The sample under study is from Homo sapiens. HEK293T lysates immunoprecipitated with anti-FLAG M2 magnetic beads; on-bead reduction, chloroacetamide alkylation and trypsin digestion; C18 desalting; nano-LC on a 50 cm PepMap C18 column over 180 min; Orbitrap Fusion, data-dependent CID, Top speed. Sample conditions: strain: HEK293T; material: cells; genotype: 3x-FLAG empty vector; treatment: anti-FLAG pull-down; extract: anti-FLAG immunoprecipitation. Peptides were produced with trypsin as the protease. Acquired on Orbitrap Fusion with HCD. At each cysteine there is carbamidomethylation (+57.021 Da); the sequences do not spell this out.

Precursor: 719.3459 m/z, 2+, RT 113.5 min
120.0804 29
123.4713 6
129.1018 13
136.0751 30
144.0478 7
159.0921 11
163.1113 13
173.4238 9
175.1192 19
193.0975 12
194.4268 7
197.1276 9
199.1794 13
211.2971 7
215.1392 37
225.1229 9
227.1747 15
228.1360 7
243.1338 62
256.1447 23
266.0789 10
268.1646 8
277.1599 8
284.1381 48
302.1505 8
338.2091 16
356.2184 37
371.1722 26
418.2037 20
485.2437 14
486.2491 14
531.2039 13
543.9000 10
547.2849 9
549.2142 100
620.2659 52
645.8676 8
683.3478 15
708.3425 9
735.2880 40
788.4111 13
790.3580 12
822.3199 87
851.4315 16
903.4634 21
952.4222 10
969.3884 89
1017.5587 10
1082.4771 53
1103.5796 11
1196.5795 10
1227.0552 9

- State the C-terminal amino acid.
  R, that is, arginine.

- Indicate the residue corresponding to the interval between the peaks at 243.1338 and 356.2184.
  Spacing 113.0846 -> leucine or isoleucine (L/I), residue mass 113.0841.

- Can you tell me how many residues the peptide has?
  Peptide length = 12 residues.

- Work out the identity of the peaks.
  y1 +R (175.1192), y3 +NE (418.2037), y5 +SD (620.2659), y6 +N(deam) (735.2880), y7 +S (822.3199), y8 +F (969.3884), y9 +L (1082.4771), b2 +EL (243.1338), b3 +I (356.2184), b2-18 (225.1229), b3-18 (338.2091), a2 (215.1392), LI-28 internal (199.1794), LI internal (227.1747), F immonium (120.0804)

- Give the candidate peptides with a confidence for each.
  #1 ELILFSN(deam)SDNER	99%

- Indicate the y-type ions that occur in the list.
  y1, y3, y5, y6, y7, y8 and y9.

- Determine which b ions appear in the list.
  b2 and b3.

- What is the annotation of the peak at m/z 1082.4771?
  You are looking at y9 at m/z 1082.4771, which corresponds to the last 9 residues (LFSNSDNER), charge 1+.

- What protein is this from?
  DNA topoisomerase 2-alpha (TOP2A, P11388), residues 702 to 713 (shared; other genes: 1).